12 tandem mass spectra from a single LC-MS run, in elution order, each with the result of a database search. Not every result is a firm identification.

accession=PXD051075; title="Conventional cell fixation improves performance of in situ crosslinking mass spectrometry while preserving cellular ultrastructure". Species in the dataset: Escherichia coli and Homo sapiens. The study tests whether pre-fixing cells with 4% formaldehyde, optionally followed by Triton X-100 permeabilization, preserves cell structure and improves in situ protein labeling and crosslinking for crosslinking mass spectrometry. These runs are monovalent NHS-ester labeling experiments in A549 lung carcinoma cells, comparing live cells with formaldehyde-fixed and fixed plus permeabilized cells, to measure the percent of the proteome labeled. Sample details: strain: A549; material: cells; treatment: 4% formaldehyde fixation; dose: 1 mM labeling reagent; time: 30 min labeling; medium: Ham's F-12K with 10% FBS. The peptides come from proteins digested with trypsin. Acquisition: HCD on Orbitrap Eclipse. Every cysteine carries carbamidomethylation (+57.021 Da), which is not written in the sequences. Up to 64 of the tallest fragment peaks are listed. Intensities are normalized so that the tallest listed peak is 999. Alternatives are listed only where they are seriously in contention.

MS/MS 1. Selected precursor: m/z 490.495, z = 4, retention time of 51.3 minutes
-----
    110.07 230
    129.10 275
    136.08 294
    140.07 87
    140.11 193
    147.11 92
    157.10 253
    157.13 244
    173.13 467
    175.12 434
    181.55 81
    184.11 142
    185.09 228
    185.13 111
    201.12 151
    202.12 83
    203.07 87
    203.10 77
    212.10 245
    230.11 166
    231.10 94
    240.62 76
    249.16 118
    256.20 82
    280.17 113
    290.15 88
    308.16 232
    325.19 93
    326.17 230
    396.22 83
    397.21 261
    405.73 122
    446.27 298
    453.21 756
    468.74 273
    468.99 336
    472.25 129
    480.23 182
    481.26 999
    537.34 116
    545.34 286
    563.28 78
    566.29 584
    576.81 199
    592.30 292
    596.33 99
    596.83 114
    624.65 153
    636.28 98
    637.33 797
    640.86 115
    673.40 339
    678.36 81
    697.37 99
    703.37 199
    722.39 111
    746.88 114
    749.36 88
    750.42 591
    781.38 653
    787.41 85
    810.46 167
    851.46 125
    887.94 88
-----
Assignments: 175.12: y1; 446.27: y3; 545.34: y4; 673.40: y5; 810.46: y6; 405.73: y6 2+; 576.81: y9 2+; 640.86: y10 2+; 722.39: y11 2+; 563.28: y13 3+; 887.94: y14 2+; 592.30: y14 3+; 624.65: y15 3+; 468.74: y15 4+; 185.09: b2; 157.10: a2; 110.07: imm(H); 136.08: imm(Y); 468.99: y15 4+ 13C
Leading candidate: SPSDEYKDNLHQVSK(prop)R 85%
Backbone bonds with an ion: 11 of 15
Precursor neutral mass: 1957.951 Da

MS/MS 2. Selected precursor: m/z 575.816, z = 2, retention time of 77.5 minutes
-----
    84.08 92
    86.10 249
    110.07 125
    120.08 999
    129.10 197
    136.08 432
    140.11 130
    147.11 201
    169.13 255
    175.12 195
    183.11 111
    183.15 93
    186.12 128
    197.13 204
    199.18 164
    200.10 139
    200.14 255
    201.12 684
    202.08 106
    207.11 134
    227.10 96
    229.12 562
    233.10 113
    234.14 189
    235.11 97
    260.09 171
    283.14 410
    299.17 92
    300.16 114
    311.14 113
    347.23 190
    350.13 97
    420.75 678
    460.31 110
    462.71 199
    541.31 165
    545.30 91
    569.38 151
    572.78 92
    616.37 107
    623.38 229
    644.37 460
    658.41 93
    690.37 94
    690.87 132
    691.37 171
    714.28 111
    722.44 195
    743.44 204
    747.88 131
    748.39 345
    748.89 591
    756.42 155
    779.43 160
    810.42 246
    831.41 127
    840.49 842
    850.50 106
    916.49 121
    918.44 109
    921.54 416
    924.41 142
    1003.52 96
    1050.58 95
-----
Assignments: 175.12: y1; 545.30: y4; 644.37: y5; 743.44: y6; 840.49: y7; 420.75: y7 2+; 311.14: b2; 283.14: a2; 120.08: imm(F); 136.08: imm(Y)
Leading candidate: FYPVVK(prop)EGR 90%
Backbone bonds with an ion: 5 of 8
Precursor neutral mass: 1149.617 Da

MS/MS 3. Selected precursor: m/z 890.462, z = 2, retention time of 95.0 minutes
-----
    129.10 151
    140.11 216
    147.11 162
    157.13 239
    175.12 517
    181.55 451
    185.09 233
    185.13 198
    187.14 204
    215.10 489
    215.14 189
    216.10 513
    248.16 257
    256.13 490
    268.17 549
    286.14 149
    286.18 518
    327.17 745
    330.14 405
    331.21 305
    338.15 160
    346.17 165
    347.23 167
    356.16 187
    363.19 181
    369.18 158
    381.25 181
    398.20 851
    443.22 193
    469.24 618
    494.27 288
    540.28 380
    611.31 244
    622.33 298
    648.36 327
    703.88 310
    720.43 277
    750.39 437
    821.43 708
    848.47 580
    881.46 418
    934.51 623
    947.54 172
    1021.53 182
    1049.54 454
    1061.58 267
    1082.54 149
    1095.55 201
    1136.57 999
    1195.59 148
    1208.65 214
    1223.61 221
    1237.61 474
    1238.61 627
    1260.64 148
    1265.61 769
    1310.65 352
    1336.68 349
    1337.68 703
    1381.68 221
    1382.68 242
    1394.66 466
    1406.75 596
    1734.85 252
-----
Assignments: 147.11: y1; 363.19: y3; 648.36: y5; 848.47: y7; 947.54: y8; 1061.58: y9; 1208.65: y10; 1406.75: y12; 703.88: y12 2+; 129.10: y1-H2O; 356.16: b5-H2O; 881.46: prec-H2O 2+
Leading candidate: STGGAPTFNVTVTK(prop)TDK 40%
Precursor neutral mass: 1778.909 Da

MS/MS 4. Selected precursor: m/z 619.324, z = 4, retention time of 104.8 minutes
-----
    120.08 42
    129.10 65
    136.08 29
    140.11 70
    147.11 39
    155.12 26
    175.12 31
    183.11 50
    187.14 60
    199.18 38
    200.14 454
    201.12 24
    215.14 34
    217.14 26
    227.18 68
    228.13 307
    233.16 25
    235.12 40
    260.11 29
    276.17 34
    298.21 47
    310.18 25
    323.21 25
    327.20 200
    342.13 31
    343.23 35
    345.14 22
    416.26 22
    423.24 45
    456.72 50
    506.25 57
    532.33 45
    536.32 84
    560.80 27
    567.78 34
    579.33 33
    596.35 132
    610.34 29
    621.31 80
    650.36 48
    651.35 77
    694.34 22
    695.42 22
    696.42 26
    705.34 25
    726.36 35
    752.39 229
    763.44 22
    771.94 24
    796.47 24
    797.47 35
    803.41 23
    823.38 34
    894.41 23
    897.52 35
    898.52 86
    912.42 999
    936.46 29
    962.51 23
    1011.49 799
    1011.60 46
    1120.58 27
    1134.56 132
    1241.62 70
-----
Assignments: 147.11: y1; 343.23: y3; 1241.62: y10; 621.31: y10 2+; 726.36: y18 3+; 298.21: b2; 532.33: b4; 323.21: b5 2+; 1120.58: b9; 560.80: b9 2+; 129.10: y1-H2O; 423.24: b7-H2O 2+
Leading candidate: IK(prop)PHLMSQELPEDWDKQPVK 40%
Precursor neutral mass: 2473.267 Da

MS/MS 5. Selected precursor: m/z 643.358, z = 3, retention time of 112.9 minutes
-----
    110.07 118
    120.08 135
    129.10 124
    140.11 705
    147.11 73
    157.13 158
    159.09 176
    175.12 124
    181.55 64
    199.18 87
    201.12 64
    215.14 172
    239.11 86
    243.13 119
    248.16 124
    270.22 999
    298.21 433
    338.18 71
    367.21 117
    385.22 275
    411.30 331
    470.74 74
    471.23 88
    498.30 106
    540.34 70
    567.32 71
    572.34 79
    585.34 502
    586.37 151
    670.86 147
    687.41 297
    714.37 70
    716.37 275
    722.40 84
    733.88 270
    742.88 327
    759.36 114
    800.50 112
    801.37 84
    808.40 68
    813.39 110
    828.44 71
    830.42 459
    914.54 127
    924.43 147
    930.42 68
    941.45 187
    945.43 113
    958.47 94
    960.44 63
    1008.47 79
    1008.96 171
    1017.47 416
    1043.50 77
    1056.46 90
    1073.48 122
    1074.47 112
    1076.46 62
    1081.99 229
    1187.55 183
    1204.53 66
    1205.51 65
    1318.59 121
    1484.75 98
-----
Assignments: 175.12: y1; 586.37: y4; 687.41: y5; 800.50: y6; 914.54: y7; 828.44: b7; 670.86: y10-NH3 2+; 159.09: imm(W)
Leading candidate: TKEVIQEWNLTNIK(prop)R 40%
Precursor neutral mass: 1927.052 Da

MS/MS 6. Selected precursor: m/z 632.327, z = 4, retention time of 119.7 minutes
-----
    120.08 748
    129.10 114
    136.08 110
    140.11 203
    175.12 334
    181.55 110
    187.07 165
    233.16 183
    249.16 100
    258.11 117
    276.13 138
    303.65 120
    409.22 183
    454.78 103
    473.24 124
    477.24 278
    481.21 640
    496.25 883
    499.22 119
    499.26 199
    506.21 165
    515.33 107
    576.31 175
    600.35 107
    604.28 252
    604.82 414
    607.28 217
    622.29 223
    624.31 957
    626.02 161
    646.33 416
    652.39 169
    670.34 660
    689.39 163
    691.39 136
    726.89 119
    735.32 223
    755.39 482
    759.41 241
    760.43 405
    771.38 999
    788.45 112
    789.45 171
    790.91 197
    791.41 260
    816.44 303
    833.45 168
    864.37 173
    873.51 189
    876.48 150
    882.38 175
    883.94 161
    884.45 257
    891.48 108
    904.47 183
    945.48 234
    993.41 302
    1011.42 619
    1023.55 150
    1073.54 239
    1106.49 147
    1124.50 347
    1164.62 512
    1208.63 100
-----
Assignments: 175.12: y1; 515.33: y4; 652.39: y5; 789.45: y6; 876.48: y7; 1023.55: y8; 576.31: y9 2+; 1208.63: y10; 604.82: y10 2+; 670.34: y11 2+; 755.39: y13 2+; 790.91: y14 2+; 883.94: y16 2+; 499.26: b4; 646.33: b5; 759.41: b6; 816.44: b7; 945.48: b8; 473.24: b8 2+; 1073.54: b10; 258.11: int GEA; 120.08: imm(F); 791.41: y14 2+ 13C
Leading candidate: QRVDFLGEAGIMGQFSHHNIIR at M+1 99%
Backbone bonds with an ion: 16 of 21
Precursor neutral mass: 2525.279 Da (M+1 peak)

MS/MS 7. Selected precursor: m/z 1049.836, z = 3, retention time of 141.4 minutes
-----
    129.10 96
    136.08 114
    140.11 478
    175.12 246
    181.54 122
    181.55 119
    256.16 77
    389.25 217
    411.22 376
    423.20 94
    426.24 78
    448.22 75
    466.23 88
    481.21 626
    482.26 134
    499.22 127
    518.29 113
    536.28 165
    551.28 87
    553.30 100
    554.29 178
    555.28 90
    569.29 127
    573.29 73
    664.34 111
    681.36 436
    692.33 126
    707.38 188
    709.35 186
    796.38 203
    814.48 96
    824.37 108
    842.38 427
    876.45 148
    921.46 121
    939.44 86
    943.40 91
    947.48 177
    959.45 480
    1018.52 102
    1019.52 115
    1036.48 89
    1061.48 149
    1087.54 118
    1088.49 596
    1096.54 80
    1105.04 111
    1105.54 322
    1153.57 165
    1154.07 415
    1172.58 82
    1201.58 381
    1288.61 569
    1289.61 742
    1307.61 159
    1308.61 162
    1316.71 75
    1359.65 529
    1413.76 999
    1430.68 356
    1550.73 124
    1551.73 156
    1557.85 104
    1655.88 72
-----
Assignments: 175.12: y1; 389.25: y3; 518.29: y4; 681.36: y5; 796.38: y6; 959.45: y7; 1088.49: y8; 1201.58: y9; 1288.61: y10; 1359.65: y11; 1430.68: y12; 1105.04: y19 2+; 1153.57: y20 2+; 554.29: b7; 842.38: b9; 939.44: b10; 1036.48: b11; 1307.61: b14; 423.20: b6-H2O; 536.28: b7-H2O; 664.34: b8-H2O; 824.37: b9-H2O; 1289.61: b14-H2O; 256.16: int K(prop)A; 411.22: int PEK(prop); 466.23: int PPPSS; 482.26: int PEK(prop)A; 553.30: int PEK(prop)AA; 136.08: imm(Y); 1154.07: y20 2+ 13C; 1308.61: b14 13C
Leading candidate: AGGGPTLQCPPPSSPEK(prop)AASLEYDYETIR 90%
Backbone bonds with an ion: 16 of 28
Precursor neutral mass: 3146.486 Da

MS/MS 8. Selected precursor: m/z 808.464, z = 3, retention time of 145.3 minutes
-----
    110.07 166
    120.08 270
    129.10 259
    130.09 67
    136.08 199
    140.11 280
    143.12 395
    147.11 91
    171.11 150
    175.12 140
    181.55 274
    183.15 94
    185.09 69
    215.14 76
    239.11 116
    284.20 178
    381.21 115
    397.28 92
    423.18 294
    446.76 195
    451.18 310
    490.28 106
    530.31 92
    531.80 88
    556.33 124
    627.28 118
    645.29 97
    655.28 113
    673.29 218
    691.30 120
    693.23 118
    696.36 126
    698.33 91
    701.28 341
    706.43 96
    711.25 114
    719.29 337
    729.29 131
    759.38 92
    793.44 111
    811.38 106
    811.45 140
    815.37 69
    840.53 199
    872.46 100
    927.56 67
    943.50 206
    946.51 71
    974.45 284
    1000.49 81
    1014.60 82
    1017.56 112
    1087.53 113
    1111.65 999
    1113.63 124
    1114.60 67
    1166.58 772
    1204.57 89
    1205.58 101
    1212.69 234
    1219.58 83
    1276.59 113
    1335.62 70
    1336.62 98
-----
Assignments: 175.12: y1; 840.53: y7; 927.56: y8; 1014.60: y9; 1111.65: y10; 556.33: y10 2+; 1212.69: y11; 284.20: b2; 397.28: b3; 811.45: b7; 793.44: b7-H2O; 446.76: b8-H2O 2+; 490.28: b9-H2O 2+
Leading candidate: VK(prop)LESPTVSTLTPSSPGK(prop)LLTR 40%
Precursor neutral mass: 2422.370 Da

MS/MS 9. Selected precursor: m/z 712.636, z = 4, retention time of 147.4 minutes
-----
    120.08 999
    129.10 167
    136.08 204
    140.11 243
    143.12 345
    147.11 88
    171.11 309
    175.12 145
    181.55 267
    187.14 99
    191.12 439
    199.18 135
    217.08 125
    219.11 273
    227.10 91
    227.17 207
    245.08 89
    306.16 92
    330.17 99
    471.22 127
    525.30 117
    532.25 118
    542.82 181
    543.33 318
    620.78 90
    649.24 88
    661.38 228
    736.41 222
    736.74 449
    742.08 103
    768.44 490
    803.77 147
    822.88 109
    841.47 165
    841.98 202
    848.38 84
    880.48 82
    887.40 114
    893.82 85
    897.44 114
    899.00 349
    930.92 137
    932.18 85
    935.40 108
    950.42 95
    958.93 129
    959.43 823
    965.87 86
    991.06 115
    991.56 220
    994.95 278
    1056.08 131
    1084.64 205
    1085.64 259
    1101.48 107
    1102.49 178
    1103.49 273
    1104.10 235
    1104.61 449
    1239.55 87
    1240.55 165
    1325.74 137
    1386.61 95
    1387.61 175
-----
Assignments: 175.12: y1; 880.48: y8; 661.38: y12 2+; 768.44: y14 2+; 841.98: y15 2+; 899.00: y16 2+; 991.06: y17 2+; 1104.10: y19 2+; 736.41: y19 3+; 171.11: b2; 143.12: a2; 120.08: imm(F); 736.74: y19 3+ 13C; 991.56: y17 2+ 13C; 1104.61: y19 2+ 13C
Leading candidate: AVLGANDPEK(prop)NFLTTAIRPHGIFGPR 40%
Precursor neutral mass: 2846.515 Da

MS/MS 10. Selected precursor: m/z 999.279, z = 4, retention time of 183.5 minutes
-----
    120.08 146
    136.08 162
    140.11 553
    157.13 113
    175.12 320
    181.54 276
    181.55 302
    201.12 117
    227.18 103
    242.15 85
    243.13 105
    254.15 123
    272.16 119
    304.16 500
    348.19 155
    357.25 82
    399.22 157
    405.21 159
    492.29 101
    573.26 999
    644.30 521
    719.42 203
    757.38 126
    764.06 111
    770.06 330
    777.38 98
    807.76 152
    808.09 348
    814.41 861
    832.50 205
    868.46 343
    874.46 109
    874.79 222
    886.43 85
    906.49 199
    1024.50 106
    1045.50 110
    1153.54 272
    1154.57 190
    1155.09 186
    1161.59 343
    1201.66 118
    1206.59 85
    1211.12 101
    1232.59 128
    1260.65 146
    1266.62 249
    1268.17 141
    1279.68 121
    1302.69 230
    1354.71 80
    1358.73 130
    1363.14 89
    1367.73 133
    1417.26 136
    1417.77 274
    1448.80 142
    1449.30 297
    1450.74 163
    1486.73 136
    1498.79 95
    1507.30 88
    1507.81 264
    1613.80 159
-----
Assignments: 175.12: y1; 304.16: y2; 573.26: y5; 644.30: y6; 757.38: y7; 814.41: y8; 1161.59: y10; 1260.65: y11; 242.15: b3; 492.29: b5; 719.42: b7; 832.50: b8; 770.06: b22 3+; 1211.12: b23 2+; 807.76: b23 3+; 874.46: b25 3+; 1367.73: b26 2+; 1417.26: b27 2+; 1498.79: b28 2+; 1302.69: b25-NH3 2+; 1358.73: b26-H2O 2+; 201.12: int LS; 227.18: int LL; 243.13: int EL; 348.19: int YK(prop); 405.21: int YK(prop)G; 136.08: imm(Y); 808.09: b23 3+ 13C; 874.79: b25 3+ 13C; 1417.77: b27 2+ 13C
Leading candidate: AGLLHNILPSQSTDLHHSVGTELLSLVYK(prop)GIAPGDER 40%
Precursor neutral mass: 3993.087 Da

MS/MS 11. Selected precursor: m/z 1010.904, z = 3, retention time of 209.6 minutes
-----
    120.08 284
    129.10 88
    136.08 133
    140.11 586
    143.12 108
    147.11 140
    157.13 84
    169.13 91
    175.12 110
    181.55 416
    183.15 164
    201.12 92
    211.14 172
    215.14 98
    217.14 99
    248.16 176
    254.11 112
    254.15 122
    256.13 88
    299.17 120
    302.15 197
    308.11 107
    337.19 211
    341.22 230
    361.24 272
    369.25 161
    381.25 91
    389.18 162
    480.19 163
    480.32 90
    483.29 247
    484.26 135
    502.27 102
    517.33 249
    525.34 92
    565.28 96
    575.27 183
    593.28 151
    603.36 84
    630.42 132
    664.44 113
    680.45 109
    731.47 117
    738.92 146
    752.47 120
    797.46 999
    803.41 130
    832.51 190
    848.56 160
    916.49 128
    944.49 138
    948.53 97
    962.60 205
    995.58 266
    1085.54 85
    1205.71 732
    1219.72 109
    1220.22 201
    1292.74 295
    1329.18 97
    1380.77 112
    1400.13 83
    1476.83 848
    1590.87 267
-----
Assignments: 147.11: y1; 248.16: y2; 361.24: y3; 517.33: y5; 630.42: y6; 731.47: y7; 832.51: y8; 995.58: y9; 1205.71: y11; 603.36: y11 2+; 1292.74: y12; 1476.83: y14; 738.92: y14 2+; 1590.87: y15; 1219.72: y22 2+; 480.19: b4; 593.28: b5; 803.41: b7; 916.49: b8; 129.10: y1-H2O; 302.15: b3-H2O; 575.27: b5-H2O; 565.28: a5; 183.15: int LP-CO; 211.14: int LP; 215.14: int TL; 299.17: int K(prop)N; 308.11: int FC; 341.22: int GVK(prop); 369.25: int K(prop)K(prop); 381.25: int PILG; 480.32: int PILGV; 483.29: int K(prop)K(prop)N; 484.26: int CLPI; 525.34: int GVK(prop)K(prop); 664.44: int PILGVK(prop); 120.08: imm(F); 136.08: imm(Y); 1220.22: y22 2+ 13C
Leading candidate: ATFCLPILGVK(prop)K(prop)NPSSPLYTTLGVITK 90%
Backbone bonds with an ion: 16 of 26
Precursor neutral mass: 3029.690 Da

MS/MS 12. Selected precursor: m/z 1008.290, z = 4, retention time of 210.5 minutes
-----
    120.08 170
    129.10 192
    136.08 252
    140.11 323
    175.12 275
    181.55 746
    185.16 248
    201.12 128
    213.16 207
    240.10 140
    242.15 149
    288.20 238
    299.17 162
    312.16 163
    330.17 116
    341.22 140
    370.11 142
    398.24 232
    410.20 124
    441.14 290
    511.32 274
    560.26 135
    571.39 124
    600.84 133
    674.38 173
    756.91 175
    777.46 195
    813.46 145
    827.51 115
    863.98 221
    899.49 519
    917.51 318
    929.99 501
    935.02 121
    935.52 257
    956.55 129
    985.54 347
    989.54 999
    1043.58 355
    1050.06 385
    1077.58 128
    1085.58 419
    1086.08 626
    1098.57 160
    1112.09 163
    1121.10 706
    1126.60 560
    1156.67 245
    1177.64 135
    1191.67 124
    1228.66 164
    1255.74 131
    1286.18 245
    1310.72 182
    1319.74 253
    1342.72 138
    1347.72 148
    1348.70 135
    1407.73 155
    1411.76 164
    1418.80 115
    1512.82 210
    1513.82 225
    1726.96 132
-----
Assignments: 175.12: y1; 777.46: y7; 989.54: y9; 1126.60: y10; 1310.72: y11; 1411.76: y12; 1512.82: y13; 756.91: y13 2+; 813.46: y14 2+; 1726.96: y15; 863.98: y15 2+; 899.49: y16 2+; 935.02: y17 2+; 985.54: y18 2+; 1050.06: y19 2+; 1085.58: y20 2+; 1121.10: y21 2+; 1177.64: y22 2+; 213.16: b2; 341.22: b3; 398.24: b4; 511.32: b5; 674.38: b6; 917.51: b9; 1347.72: b13; 1112.09: y21-H2O 2+; 185.16: a2; 201.12: int VT; 242.15: int IQ; 299.17: int IQG; 312.16: int TVE-H2O; 330.17: int TVE; 136.08: imm(Y); 935.52: y17 2+ 13C; 1086.08: y20 2+ 13C; 1513.82: y13 13C
Leading candidate: VIQGLYSGVTTVELDTLAAETAATLTTK(prop)HPDYAILAAR 90%
Backbone bonds with an ion: 23 of 37
Precursor neutral mass: 4029.131 Da